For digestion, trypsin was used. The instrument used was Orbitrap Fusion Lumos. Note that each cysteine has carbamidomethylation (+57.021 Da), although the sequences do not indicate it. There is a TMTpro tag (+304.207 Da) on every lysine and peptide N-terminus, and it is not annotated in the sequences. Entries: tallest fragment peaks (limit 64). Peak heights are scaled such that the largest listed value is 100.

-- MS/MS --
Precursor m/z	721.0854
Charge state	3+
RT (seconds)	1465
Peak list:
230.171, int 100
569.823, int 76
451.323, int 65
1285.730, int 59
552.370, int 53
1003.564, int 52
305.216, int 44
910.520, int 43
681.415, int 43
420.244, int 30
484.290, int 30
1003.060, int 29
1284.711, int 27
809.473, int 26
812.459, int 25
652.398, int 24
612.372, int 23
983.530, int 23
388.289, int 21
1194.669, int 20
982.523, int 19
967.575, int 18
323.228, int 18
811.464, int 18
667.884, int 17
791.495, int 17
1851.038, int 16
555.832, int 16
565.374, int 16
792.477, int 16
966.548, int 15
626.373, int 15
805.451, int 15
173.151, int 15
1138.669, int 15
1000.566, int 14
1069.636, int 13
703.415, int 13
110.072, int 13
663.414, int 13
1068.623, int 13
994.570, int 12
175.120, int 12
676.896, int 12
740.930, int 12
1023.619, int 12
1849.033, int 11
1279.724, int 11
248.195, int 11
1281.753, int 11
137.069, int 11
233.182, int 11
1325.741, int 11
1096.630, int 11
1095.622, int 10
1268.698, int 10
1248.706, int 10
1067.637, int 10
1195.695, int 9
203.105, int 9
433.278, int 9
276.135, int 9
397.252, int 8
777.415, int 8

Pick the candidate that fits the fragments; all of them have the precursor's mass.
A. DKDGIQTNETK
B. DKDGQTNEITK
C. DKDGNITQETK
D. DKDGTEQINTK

Choice C (DKDGNITQETK).

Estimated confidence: 0.99
Annotation:
intact tag 305.216
b1 420.244
y1 451.323
b3^2 484.290
y2 552.370
b5^2 569.823
b6^2 626.373
b7-H2O^2 667.884
b7^2 676.896
y3 681.415
b8^2 740.930
b9^2 805.451
y4 809.473
y5 910.520
b3 967.575
y6 1023.619
y8 1194.669